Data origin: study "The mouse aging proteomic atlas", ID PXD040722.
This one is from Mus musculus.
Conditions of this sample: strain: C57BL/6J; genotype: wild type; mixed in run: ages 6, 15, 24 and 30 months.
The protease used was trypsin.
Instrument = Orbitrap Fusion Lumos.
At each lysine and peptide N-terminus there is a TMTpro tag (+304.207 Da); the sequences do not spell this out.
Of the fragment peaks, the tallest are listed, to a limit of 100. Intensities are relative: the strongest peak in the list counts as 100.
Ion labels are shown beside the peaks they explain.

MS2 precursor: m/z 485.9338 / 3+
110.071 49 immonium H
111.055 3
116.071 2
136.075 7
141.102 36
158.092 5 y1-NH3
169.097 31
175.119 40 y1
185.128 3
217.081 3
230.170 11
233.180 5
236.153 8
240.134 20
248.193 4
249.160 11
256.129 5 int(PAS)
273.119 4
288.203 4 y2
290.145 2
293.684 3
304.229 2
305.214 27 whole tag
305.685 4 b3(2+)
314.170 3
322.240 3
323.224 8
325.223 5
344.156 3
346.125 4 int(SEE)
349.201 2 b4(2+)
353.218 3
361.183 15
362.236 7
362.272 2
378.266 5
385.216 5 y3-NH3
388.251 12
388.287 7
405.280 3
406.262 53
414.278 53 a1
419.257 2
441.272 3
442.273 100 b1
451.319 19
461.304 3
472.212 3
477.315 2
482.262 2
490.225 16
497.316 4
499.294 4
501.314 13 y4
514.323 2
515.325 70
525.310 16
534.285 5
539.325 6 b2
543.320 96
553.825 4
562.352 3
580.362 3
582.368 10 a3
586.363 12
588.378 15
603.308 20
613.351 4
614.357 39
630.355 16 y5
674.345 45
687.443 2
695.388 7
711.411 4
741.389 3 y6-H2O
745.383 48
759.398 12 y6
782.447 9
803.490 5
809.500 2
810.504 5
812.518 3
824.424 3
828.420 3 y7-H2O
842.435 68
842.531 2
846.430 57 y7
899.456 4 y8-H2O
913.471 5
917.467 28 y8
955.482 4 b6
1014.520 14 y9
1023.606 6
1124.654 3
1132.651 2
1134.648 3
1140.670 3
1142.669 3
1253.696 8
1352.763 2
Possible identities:
* HPASEEVNLR [0.99]
Formula: C56[13C]7H103N17[15N]2O20
Monoisotopic mass: 1454.7802 Da
Protein match: Protein mono-ADP-ribosyltransferase PARP4 (Parp4, E9PYK3)
Residues: 325-334
Species: Mus musculus
Precursor neutral mass: 1454.780 Da